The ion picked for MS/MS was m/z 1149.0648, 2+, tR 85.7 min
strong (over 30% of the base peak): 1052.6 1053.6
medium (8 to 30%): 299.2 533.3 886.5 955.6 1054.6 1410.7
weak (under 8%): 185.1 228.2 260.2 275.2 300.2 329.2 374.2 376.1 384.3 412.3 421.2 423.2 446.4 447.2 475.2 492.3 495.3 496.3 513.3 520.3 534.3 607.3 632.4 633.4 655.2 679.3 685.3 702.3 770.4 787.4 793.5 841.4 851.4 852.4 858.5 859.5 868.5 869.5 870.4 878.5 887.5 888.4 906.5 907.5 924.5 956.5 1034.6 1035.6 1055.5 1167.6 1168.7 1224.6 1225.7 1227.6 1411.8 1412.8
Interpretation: ALNLTC[Carbamidomethyl]NVWGDPPPEVSWLK selected as M+1 (0.30); or ALNLTC[Carbamidomethyl]N[Deamidated]VWGDPPPEVSWLK (0.25)
The extra dalton could be deamidation or an isotope peak.
Explained peaks, taking the likeliest candidate: 1052.6 [y9] | 1053.6 [y9 isotope] | 955.6 [y8] | 299.2 [b3] | 886.5 [b8] | 533.3 [y4] | 1410.7 [y12] | 1411.8 [y12 isotope] | 956.5 [y8 isotope] | 869.5 [b8-NH3] | 1224.6 [y11] | 513.3 [b5] | 1225.7 [y11 isotope] | 887.5 [b8 isotope] | 632.4 [y5] | 1034.6 [y9-H2O] | 412.3 [b4] | 534.3 [y4 isotope] | 446.4 [y3] | 870.4 [b8-NH3 isotope] | 1227.6 [b11-NH3] | 1167.6 [y10] | 185.1 [b2] | 770.4 [b7-NH3] | 495.3 [b5-H2O] | 384.3 [a4] | 841.4 [y7-NH3] | 260.2 [y2] | 868.5 [b8-H2O] | 1168.7 [y10 isotope] | 633.4 [y5 isotope] | 787.4 [b7]

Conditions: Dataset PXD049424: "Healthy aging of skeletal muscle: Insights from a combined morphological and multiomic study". The sample was taken from Homo sapiens. Experimental condition: material: skeletal muscle biopsy; clinical group: healthy (no neuromuscular disorder); extract: whole tissue protein lysate, tryptic digest. Enzyme: trypsin. Instrument: Orbitrap Fusion Lumos, HCD. Expect fragment mass errors of up to 0.5 m/z.